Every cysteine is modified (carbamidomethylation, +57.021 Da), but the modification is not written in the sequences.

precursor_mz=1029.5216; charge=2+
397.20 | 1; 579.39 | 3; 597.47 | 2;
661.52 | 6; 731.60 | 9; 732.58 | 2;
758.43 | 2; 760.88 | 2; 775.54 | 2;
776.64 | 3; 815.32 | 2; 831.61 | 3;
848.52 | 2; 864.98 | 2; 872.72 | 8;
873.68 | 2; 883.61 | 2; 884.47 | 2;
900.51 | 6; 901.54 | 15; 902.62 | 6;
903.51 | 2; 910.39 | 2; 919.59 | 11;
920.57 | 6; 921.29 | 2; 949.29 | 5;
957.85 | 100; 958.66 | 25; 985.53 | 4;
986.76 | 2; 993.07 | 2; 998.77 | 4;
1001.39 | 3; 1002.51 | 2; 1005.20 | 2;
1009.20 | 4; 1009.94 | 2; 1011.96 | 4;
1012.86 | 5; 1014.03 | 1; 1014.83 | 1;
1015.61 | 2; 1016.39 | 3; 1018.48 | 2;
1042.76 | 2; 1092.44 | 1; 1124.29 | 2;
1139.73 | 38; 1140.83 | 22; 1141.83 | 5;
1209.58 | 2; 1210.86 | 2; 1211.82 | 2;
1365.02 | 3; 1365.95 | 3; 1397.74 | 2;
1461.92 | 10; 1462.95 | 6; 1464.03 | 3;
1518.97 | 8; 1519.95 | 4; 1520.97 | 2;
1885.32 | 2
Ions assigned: 661.52: y7, 831.61: y9, 985.53: y11, 1042.76: y12, 1139.73: y13, 1461.92: y17, 731.60: y17^2, 1518.97: y18, 872.72: y20^2, 957.85: y22^2, 1001.39: y23^2, 597.47: b7, 848.52: b10, 919.59: b11, 1397.74: b17, 579.39: b7-H2O, 901.54: b11-H2O, 920.57: b11 13C, 1140.83: y13 13C, 1462.95: y17 13C, 1519.95: y18 13C
Ranked matches:
1) GSP[+15.9949]GPQGPPGAPGPGGISGITGAR (prob. 0.70)
2) other (prob. 0.30)
Precursor neutral mass: 2057.029 Da

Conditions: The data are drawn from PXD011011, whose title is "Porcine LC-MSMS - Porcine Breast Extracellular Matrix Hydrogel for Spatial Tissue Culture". organism=Sus scrofa domesticus. Proteomic characterisation of the extracellular matrix extracted from decellularised porcine breast fatty tissue, used to make hydrogels and porous scaffolds for spatial culture of human breast cells. Decellularisation with detergents (conventional method versus a modified method) was followed by protein extraction with a urea/thiourea gradient and LC-MS/MS identification. Experimental condition: material: decellularized breast fatty tissue extracellular matrix. enzyme=trypsin. The mass spectrometer used for acquisition was LTQ Orbitrap Elite. Fragment tolerance: 0.5 m/z.